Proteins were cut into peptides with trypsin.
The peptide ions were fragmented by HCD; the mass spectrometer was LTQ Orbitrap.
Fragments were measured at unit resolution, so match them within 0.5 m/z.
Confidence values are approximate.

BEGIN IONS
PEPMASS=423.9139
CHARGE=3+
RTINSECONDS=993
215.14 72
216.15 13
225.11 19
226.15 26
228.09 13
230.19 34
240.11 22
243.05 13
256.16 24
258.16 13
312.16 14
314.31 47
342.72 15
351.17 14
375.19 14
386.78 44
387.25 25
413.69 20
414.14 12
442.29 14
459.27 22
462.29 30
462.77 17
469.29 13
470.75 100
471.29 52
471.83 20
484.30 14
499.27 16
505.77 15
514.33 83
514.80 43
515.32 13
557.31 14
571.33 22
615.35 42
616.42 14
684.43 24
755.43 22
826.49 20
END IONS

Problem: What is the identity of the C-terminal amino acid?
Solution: R (arginine).

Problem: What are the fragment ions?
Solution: 459.27 y(3) +KRR | 230.19 y(3)++ | 351.17 y(5)++ +LE | 386.78 y(6)++ +A | 471.29 y(8)++ +PA | 314.31 y(8)+++ | 514.33 y(9)++ +S | 243.05 b(2) +EL | 442.29 y(3)-NH3 | 225.11 b(2)-H2O | 312.16 b(3)-H2O | 215.14 a(2) | 571.33 y(4)-NH3 or y(10)++

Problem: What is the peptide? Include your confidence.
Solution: ELSPAALEKRR 0.99

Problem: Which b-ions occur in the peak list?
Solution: b2.

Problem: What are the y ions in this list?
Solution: y3, y5, y6, y8 and y9.

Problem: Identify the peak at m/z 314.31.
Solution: Assignment for m/z 314.31: y(8)+++, i.e. the last 8 residues (PAALEKRR), charge 3+.

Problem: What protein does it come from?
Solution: Surfeit locus protein 6 (SURF6, O75683), residues 136 to 146.